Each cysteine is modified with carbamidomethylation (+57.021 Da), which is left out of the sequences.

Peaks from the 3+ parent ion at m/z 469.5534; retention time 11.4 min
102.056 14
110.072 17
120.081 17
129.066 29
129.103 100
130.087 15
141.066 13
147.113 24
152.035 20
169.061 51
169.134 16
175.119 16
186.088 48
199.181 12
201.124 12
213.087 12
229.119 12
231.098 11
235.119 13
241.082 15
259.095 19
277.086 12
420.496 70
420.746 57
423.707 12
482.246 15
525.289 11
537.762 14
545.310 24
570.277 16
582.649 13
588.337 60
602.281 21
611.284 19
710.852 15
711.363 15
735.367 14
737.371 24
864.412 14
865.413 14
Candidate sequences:
1. GQEEVEM[+15.9949]PSKEK, 99%
Formula: C57H95N15O24S | Calculated monoisotopic mass: 1405.6395 Da | Protein match: Protein RRP5 homolog (PDCD11, Q14690) | Location: 1446-1457 | Taxon: Homo sapiens
Ions assigned:
mz,ion
147.113,y1
588.337,y5
735.367,y6
864.412,y7
482.246,y8(2+)
611.284,y10(2+)
186.088,b2
129.103,y1-H2O
130.087,y1-NH3
423.707,y7-H2O(2+)
537.762,y9-H2O(2+)
602.281,y10-H2O(2+)
169.061,b2-NH3
102.056,imm(E)
865.413,y7+i

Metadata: Species sampled: Homo sapiens. Digestion enzyme: trypsin. Fragmentation was done with HCD.